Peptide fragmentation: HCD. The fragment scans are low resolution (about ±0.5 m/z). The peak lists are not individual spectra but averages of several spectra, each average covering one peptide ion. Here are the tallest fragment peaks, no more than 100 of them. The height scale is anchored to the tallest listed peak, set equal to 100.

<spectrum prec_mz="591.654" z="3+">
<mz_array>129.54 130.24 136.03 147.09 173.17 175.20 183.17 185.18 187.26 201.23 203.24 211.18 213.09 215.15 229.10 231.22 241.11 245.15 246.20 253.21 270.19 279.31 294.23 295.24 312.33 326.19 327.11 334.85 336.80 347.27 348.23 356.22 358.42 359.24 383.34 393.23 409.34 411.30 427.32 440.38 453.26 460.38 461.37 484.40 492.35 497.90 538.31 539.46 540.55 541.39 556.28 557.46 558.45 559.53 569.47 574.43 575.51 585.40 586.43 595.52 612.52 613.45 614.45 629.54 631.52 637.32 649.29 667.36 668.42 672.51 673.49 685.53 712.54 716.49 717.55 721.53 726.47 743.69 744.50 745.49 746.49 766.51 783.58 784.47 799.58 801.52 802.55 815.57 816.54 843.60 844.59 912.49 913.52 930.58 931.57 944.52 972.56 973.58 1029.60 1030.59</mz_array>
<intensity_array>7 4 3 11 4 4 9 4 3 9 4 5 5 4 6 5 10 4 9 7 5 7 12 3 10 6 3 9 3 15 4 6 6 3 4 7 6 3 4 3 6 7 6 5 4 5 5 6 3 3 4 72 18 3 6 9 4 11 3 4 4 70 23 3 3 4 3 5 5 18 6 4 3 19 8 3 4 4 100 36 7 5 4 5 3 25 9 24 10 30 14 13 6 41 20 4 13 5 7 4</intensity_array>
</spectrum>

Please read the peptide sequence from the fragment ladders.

A neutral mass of 1771.940 Da follows from the precursor at m/z 591.654 with charge 3+.

The y ions, taken from the C-terminus, build up from water plus a proton (19.018):
y1 147.09: +128.07 = K/Q
y2 246.20: +99.11 = V
y3 347.27: +101.07 = T
y4 460.38: +113.11 = L/I
y5 557.46: +97.08 = P
y6 672.51: +115.05 = D
y7 801.52: +129.01 = E
y8 930.58: +129.06 = E
y9 1029.60: +99.02 = V
Delta mass, final y ion to intact peptide (MH+): 743.35 = residues not identified by this step

b ladder, starting at 1.007 for a proton, read from the N-terminus:
b2 270.19: +269.18 = possibly L/I + R (order not shown)
b3 383.34: +113.15 = L/I
b4 484.40: +101.06 = T
b5 613.45: +129.05 = E
b6 744.50: +131.05 = M
b7 843.60: +99.10 = V
b8 972.56: +128.96 = E

So far the sequence reads <269.18>LTEMVEEDPLTV(K/Q), with masses in place of the unread parts. L is written for L/I.

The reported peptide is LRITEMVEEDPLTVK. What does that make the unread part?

LR weighs 269.185, for the gap of 269.18.
Total: 1771.939 Da calculated, 1771.940 Da from the precursor.

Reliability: 0.99
What each peak is:
147.09,y1
246.20,y2
347.27,y3
460.38,y4
557.46,y5
672.51,y6
801.52,y7
930.58,y8
1029.60,y9
270.19,b2
383.34,b3
484.40,b4
613.45,b5
744.50,b6
843.60,b7
972.56,b8
539.46,y5-H2O
253.21,b2-NH3
726.47,b6-H2O
585.40,a5
716.49,a6
558.45,y5 isotope
614.45,b5 isotope
673.49,y6 isotope
745.49,b6 isotope
802.55,y7 isotope
844.59,b7 isotope
931.57,y8 isotope
973.58,b8 isotope
1030.59,y9 isotope